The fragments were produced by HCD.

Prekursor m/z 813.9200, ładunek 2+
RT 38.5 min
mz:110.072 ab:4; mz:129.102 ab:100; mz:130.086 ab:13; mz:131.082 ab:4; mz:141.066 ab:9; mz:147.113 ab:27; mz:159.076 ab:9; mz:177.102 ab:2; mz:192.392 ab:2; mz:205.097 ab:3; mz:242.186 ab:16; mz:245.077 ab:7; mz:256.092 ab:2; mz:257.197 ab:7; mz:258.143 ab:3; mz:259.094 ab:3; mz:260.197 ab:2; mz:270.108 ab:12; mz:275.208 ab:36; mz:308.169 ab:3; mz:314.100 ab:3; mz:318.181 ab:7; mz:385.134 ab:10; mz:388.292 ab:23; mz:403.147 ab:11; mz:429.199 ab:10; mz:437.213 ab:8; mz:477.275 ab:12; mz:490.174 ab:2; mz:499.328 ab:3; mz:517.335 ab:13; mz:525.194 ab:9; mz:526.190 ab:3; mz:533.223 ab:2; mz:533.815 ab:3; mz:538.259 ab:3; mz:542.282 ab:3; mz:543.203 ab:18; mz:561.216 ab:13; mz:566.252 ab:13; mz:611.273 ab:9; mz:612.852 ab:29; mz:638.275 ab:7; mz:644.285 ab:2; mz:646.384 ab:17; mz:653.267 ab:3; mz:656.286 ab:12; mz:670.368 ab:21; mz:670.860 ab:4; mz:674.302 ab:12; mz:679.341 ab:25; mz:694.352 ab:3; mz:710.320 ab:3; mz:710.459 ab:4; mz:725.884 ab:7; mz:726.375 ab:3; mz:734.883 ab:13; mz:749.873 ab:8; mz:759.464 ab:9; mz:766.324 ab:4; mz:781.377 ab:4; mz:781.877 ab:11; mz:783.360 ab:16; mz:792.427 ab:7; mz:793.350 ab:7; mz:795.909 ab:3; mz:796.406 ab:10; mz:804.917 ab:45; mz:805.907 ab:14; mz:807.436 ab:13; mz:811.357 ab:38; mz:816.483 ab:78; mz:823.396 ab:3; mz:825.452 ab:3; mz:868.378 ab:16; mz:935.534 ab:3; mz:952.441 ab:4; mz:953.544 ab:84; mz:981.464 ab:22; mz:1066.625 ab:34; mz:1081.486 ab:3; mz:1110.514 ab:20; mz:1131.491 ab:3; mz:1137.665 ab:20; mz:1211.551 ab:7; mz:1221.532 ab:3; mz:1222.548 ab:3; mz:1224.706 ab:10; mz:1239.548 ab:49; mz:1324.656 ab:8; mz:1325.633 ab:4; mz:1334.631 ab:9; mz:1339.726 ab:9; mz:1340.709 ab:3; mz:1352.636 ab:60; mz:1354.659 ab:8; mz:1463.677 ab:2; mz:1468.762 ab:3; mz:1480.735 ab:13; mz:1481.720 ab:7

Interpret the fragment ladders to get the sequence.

For the precursor at m/z 813.9200 in charge state 2+, the neutral mass is 1625.825 Da.

y series, C-terminal end first, starting from the mass of water plus a proton (19.018):
y1 147.113: +128.095 = K
y2 275.208: +128.095 = K
y3 388.292: +113.084 = L/I
y4 517.335: +129.043 = E
y5 646.384: +129.049 = E
y6 759.464: +113.080 = L/I
y7 816.483: +57.019 = G
y8 953.544: +137.061 = H
y9 1066.625: +113.081 = L/I
y10 1137.665: +71.040 = A
y11 1224.706: +87.041 = S
y12 1339.726: +115.020 = D
y13 1468.762: +129.036 = E
Taking the last y ion from MH+ leaves 158.07 = a gap (could be A + S, or G + T, in either order)

b ladder (N-terminus first), start = proton (1.007):
b2 159.076: +158.069 = a gap (could be A + S, or G + T, in either order)
b4 403.147: +244.071 = a gap (could be D + E, or M(+15.99) + P, in either order)
b5 490.174: +87.027 = S
b6 561.216: +71.042 = A
b7 674.302: +113.086 = L/I
b8 811.357: +137.055 = H
b9 868.378: +57.021 = G
b10 981.464: +113.086 = L/I
b11 1110.514: +129.050 = E
b12 1239.548: +129.034 = E
b13 1352.636: +113.088 = L/I
b14 1480.735: +128.099 = K
From the last b ion up to MH+ less water: 128.09 = K

Putting the steps together: <gap 158.069>EDSALHGLEELKK. This is not a full sequence. L = Leu or Ile.

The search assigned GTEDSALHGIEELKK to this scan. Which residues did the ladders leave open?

Gap 158.069 -> GT (158.069)
The whole peptide comes to 1625.826 Da, against 1625.825 measured.

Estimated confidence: very strong
Marked peaks:
m/z 129.102: y1-H2O
m/z 953.544: y8
m/z 816.483: y7
m/z 1352.636: b13
m/z 1239.548: b12
m/z 804.917: parent-H2O^2
m/z 811.357: b8
m/z 275.208: y2
m/z 1066.625: y9
m/z 612.852: y11^2
m/z 147.113: y1
m/z 388.292: y3
m/z 981.464: b10
m/z 670.368: y12^2
m/z 1110.514: b11
m/z 1137.665: y10
m/z 543.203: b6-H2O
m/z 646.384: y5
m/z 783.360: a8
m/z 242.186: internal-LK
m/z 868.378: b9
m/z 130.086: y1-NH3
m/z 734.883: y13^2
m/z 561.216: b6
m/z 1480.735: b14
m/z 517.335: y4
m/z 656.286: b7-H2O
m/z 270.108: b3-H2O
m/z 674.302: b7
m/z 477.275: y8^2
m/z 403.147: b4
m/z 1224.706: y11
m/z 429.199: internal-GIEE
m/z 385.134: b4-H2O
m/z 1339.726: y12
m/z 141.066: b2-H2O
m/z 1334.631: b13-H2O
m/z 759.464: y6
m/z 611.273: b12-H2O^2
m/z 159.076: b2
m/z 437.213: internal-HGIE
m/z 257.197: y2-H2O
m/z 793.350: b8-H2O
m/z 245.077: internal-ED
m/z 1211.551: a12
m/z 725.884: y13-H2O^2
m/z 110.072: H immonium
m/z 131.082: a2
m/z 308.169: internal-LHG
m/z 726.375: y13-NH3^2
m/z 935.534: y8-H2O
m/z 259.094: internal-EE
m/z 1221.532: b12-H2O
m/z 533.815: y9^2
m/z 1468.762: y13
m/z 499.328: y4-H2O
m/z 490.174: b5
m/z 533.223: a6